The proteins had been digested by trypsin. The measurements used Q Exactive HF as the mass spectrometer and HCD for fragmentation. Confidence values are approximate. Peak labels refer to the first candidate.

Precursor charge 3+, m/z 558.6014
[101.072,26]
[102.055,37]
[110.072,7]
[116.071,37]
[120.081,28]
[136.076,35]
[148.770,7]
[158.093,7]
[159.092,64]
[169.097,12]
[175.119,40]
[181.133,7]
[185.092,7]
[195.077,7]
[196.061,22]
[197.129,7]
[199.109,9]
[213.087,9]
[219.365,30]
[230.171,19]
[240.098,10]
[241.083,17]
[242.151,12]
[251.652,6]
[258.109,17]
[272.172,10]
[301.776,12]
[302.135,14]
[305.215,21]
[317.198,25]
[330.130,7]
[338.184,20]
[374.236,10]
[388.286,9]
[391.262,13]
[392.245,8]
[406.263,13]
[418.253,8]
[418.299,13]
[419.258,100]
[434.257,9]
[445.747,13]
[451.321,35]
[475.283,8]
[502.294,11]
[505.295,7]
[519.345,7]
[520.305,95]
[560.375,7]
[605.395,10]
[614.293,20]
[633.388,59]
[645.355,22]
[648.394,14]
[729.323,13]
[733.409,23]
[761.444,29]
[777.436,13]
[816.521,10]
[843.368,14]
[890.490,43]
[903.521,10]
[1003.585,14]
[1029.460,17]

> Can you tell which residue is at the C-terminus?
R = arginine.

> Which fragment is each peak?
175.119 is y1 | 338.184 is y2 | 614.293 is y4 | 729.323 is y5 | 843.368 is y6 | 1029.460 is y7 | 419.258 is b1 | 645.355 is b3 | 158.093 is y1-NH3 | 391.262 is a1 | 102.055 is Imm-E | 120.081 is Imm-F | 136.076 is Imm-Y | 159.092 is Imm-W | 305.215 is whole tag

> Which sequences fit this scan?
#1 (+304.21)-NPEWNDFEYR [0.99]

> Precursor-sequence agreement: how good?
The calculated value is m/z 558.6008, and the resulting error is +1.0 ppm.

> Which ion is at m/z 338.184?
Assignment for m/z 338.184: y2, i.e. the last 2 residues (YR), charge 1+.

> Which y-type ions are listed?
y1, y2, y4, y5, y6 and y7.